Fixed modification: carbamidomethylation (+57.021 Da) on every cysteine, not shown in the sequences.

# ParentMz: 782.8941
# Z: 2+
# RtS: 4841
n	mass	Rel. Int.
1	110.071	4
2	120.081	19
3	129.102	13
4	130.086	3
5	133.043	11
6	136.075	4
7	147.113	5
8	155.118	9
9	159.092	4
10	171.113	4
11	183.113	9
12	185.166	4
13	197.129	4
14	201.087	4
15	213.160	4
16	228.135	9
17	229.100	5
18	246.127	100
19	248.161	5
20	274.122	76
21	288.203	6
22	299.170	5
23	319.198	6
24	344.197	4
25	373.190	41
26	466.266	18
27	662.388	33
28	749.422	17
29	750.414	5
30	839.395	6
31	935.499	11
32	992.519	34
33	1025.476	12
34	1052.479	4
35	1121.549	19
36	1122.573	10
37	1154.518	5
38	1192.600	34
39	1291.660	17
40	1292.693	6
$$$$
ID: CLVAEGWSPVFATK
Conf.: confident
PTMs: only the fixed ones; Mass error: -1.2 ppm; Matched intensity: 80%; Taxon: Solanum lycopersicum; Observed mass: 1563.774 Da; Order not shown by the fragments: C1-L2, A4-E5, P9-V10
Explained peaks:
120.08  immonium F
129.10  y1-18
130.09  y1-17
133.04  a1
147.11  y1
159.09  immonium W
171.11  internal VA
185.17  internal LV-28
197.13  internal PV
201.09  internal AE
213.16  internal LV
246.13  a2
248.16  y2
274.12  b2
319.20  y3
344.20  internal PVF
373.19  b3
466.27  y4
662.39  y6
749.42  y7
935.50  y8
992.52  y9
1192.60  y11
1291.66  y12
Looks chimeric with: NLALEWGTDYDIR, charge 2, m/z 783.38; its peaks: b2 228.14, y2 288.20, b3 299.17, y7 839.40, y8 1025.48, y9 1154.52

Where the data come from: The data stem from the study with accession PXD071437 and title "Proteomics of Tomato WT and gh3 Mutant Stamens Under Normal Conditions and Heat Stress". The biological source of the sample is Solanum lycopersicum. Conditions of this sample: strain: Micro-Tom; material: stamens from 10 mm floral buds. Digestion enzyme: trypsin. Measurements were performed with Q Exactive as the instrument.